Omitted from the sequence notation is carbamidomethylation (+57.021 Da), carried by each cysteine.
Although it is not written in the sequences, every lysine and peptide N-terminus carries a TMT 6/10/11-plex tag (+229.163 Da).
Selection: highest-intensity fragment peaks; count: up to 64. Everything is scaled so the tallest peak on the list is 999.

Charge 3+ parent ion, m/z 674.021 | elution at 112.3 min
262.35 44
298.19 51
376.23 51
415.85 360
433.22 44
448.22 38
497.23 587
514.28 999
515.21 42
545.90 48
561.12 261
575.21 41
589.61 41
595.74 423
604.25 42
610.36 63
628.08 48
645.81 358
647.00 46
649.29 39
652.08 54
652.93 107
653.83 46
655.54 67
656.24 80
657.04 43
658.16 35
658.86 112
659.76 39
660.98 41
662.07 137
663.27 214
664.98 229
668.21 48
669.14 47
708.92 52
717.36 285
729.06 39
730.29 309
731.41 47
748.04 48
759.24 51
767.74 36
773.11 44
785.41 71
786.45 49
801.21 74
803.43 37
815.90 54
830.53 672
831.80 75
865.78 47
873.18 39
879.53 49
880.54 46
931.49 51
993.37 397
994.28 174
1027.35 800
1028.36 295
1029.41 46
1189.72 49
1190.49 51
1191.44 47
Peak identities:
415.85 → b6²⁺
497.23 → b7²⁺
514.28 → y9²⁺
595.74 → y10²⁺
604.25 → b4
610.36 → b9²⁺
645.81 → b10²⁺
708.92 → y12²⁺
717.36 → b5
730.29 → y6
731.41 → y6+i
801.21 → y7
830.53 → b6
993.37 → b7
994.28 → b7+i
1027.35 → y9
1028.36 → y9+i
1190.49 → y10
1191.44 → y10+i
Putative IDs:
  SDTAIIYPEAPEELSR (very likely, 90%)
PTMs: only the fixed ones
Elemental formula: C86[13C]4H143N20[15N]O31
Backbone bonds with an ion: 6 of 15
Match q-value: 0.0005
Neutral mass: 2019.041 Da

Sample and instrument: The study covers Homo sapiens and Mus musculus. The sample: material: hippocampus; tmt channels: Ubqln2 knockout and wild type littermates mixed; method: TMT10-plex SPS-MS3, Orbitrap Fusion; fraction: 7. Proteolysis was carried out with trypsin. Fragmented by CID. Low-resolution MS/MS; allow 0.5 m/z on fragment masses.